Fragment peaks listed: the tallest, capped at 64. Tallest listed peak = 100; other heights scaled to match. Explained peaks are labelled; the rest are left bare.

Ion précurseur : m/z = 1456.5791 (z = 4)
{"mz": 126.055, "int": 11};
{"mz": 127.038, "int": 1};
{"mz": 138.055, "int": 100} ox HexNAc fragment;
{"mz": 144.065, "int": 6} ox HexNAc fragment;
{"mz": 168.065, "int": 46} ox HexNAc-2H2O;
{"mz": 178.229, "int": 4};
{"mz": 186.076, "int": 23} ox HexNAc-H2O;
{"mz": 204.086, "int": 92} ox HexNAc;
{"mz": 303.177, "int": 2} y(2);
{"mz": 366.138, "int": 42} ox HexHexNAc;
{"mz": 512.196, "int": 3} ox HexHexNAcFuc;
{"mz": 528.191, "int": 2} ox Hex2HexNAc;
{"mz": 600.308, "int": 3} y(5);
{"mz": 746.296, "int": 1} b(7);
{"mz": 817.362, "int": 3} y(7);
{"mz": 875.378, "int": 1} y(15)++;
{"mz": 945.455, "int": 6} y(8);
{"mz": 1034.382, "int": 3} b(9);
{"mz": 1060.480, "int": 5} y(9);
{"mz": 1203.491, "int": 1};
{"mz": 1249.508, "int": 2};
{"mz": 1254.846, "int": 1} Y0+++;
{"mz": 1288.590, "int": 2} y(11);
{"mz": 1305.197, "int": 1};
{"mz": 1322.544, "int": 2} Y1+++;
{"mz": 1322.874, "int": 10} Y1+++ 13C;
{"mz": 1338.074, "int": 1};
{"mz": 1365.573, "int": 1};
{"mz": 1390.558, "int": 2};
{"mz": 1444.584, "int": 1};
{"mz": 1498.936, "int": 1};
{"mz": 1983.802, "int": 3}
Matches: {"FPDEEGAC[+57.0215]QPC[+57.0215]PINC[+57.0215]THSC[+57.0215]VDLDDKGC[+57.0215]PAEQR carrying about 2061 Da of N-glycan of unsettled composition": 0.90}
Observed mass: 5822.287 Da

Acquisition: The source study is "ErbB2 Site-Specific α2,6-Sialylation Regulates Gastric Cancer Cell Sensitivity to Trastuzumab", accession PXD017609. The sample analysed here came from Homo sapiens. Conditions of this sample: material: ErbB2 immunoprecipitate, gel band. Enzyme used for proteolysis: trypsin. Spectra were acquired by HCD fragmentation; the instrument was Orbitrap Fusion.